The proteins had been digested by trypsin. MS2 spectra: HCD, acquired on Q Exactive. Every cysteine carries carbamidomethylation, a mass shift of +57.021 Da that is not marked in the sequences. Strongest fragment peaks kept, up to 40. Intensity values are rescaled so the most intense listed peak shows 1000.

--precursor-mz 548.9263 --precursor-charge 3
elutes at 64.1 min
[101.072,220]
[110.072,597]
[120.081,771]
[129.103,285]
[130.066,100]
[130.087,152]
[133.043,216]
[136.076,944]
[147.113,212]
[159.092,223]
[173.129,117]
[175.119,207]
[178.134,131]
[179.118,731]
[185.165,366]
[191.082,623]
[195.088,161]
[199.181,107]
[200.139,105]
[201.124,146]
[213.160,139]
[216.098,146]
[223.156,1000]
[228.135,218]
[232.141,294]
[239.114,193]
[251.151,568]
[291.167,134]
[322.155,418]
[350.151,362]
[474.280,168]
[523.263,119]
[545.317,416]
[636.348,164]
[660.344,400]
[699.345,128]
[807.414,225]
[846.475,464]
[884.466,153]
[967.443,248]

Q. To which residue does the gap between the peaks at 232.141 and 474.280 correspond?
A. Spacing 242.139 -> lysine (K) with a diglycine remnant of ubiquitin, residue mass 242.138.

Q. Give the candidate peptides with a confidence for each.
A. YWLSQCFDAK(gg)GR (99%)

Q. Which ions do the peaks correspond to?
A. 136.08 -> imm Y; 120.08 -> imm F; 322.16 -> a_2; 545.32 -> y_4; 660.34 -> y_5; 350.15 -> b_2; 232.14 -> y_2; 967.44 -> y_7; 807.41 -> y_6; 159.09 -> imm W; 101.07 -> imm Q; 133.04 -> imm C(cam); 175.12 -> y_1; 474.28 -> y_3